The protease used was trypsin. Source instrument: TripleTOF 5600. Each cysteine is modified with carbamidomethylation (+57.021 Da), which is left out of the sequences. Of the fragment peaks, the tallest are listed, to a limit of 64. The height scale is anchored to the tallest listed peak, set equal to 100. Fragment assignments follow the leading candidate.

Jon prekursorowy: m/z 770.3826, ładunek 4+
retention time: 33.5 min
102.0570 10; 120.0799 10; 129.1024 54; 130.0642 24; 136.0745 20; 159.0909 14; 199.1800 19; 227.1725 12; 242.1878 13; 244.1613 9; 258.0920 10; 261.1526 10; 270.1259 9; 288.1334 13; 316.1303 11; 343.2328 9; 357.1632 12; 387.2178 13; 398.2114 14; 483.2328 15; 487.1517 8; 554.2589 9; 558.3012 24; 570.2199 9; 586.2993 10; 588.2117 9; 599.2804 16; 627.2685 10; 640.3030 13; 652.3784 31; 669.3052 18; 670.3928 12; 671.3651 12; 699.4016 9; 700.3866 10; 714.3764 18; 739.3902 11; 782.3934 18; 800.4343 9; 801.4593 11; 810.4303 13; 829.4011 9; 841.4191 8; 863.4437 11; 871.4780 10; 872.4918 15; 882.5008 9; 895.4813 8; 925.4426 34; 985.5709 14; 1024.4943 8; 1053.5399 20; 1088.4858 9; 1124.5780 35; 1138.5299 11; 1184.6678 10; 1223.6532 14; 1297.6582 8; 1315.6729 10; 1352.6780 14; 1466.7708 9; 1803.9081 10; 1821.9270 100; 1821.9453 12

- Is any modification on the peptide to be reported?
  No modifications to list.

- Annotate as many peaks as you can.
  * 1821.9270 = y16+
* 129.1024 = y1-H2O+
* 1124.5780 = y10+
* 925.4426 = y8+
* 652.3784 = b5-H2O+
* 1053.5399 = y9+
* 669.3052 = b11-NH3++
* 398.2114 = y3+
* 1352.6780 = y12+
* 1223.6532 = y11+
* 159.0909 = Imm-W
* 242.1878 = int. IK
* 288.1334 = a2+
* 810.4303 = y7+
* 670.3928 = b5+
* 1138.5299 = b9-H2O+
* 316.1303 = b2+
* 739.3902 = y6+
* 1803.9081 = y16-H2O+
* 261.1526 = y2+
* 258.0920 = int. PC
* 588.2117 = int. PDCNT
* 841.4191 = y22+++
* 1024.4943 = b8-H2O+

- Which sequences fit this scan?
  * EWIKIPDCNTPCVIEVAKDAVNQHNK [99%]

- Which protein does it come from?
  Phloem filament protein (E5676_scaffold306G001660, A0A5D3D2J2), residues 8 to 33.

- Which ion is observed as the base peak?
  m/z 1821.9270, ion y16+, the last 16 residues (PCVIEVAKDAVNQHNK), charge 1+.

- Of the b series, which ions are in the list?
  b2 and b5.

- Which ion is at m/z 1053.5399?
  At m/z 1053.5399: y9+, corresponding to the last 9 residues (KDAVNQHNK), charge 1+.